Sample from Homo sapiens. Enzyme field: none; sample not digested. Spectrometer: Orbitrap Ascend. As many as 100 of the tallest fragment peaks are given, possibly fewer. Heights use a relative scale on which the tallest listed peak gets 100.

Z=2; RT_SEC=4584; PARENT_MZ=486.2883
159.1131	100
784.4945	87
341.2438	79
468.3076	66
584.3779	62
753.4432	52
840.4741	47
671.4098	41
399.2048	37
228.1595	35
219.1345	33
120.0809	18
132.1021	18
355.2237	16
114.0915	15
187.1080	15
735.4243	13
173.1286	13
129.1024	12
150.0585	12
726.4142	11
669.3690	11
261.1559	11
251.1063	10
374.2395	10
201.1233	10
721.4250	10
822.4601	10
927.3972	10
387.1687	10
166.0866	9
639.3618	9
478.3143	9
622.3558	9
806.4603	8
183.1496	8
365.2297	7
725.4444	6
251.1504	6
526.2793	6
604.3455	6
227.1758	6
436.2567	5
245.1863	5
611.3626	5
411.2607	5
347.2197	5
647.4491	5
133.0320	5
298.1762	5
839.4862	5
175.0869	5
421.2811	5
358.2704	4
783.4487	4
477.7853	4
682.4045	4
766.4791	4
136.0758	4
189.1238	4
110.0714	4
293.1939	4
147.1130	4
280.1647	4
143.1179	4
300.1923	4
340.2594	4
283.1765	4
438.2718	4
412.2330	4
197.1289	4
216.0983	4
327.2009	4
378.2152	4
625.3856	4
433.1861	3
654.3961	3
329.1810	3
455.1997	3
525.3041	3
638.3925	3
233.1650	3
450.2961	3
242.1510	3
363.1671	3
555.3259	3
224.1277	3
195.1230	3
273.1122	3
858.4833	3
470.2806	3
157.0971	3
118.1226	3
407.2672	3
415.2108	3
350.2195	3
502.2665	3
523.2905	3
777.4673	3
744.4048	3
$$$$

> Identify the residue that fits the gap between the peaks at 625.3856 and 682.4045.
It works out to 57.0189, which fits glycine (G) (residue mass 57.0215).

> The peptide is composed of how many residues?
9 amino acid residues.

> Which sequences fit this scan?
KVHLFGASL
P(correct): 99%
Alternative assignments: n/a

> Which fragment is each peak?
{"y1": 132.1021, "y2": 219.1345, "y7": 744.4048, "b3": 365.2297, "b4": 478.3143, "b5": 625.3856, "b6": 682.4045, "b7": 753.4432, "b8": 840.4741, "y1-H2O": 114.0915, "y2-H2O": 201.1233, "y4-H2O": 329.1810, "b3-H2O": 347.2197, "b7-H2O": 735.4243, "b8-H2O": 822.4601, "a7": 725.4444, "internal-GAS": 216.0983, "internal-VHL": 350.2195, "internal-FGAS": 363.1671, "Imm-H": 110.0714, "Imm-F": 120.0809}

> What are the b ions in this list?
b3, b4, b5, b6, b7 and b8.

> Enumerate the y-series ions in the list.
y1, y2 and y7.

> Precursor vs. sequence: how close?
By calculation the m/z is 486.2873, which means an error of +2.1 ppm.

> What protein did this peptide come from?
Maspardin (SPG21, Q9NZD8), residues 102 to 110.